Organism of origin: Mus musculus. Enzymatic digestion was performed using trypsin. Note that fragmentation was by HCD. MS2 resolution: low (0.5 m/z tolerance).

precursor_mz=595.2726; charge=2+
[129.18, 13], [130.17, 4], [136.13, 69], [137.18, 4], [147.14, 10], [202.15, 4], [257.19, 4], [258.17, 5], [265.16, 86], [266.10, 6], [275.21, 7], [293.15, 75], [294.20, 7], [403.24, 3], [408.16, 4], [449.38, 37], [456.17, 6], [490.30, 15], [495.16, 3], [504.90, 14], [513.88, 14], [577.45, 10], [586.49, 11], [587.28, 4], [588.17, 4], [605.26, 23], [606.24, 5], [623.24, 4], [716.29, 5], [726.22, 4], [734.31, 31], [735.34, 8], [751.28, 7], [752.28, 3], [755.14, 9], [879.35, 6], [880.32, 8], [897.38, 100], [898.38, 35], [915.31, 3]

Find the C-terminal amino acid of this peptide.
The residue is lysine (K).

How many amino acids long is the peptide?
A total of 9 residues.

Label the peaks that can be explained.
147.14 (y1), 275.21 (y2), 403.24 (y3), 490.30 (y4), 605.26 (y5), 734.31 (y6), 897.38 (y7), 449.38 (y7++), 513.88 (y8++), 293.15 (b2), 456.17 (b3), 915.31 (b7), 129.18 (y1-H2O), 257.19 (y2-H2O), 258.17 (y2-NH3), 716.29 (y6-H2O), 879.35 (y7-H2O), 880.32 (y7-NH3), 504.90 (y8-H2O++), 265.16 (a2), 586.49 (parent-H2O++), 606.24 (y5 isotope), 735.34 (y6 isotope), 898.38 (y7 isotope)

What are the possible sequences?
YEYEDSKQK 0.99

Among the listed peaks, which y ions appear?
y1, y2, y3, y4, y5, y6, y7 and y8.

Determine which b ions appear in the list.
b2, b3 and b7.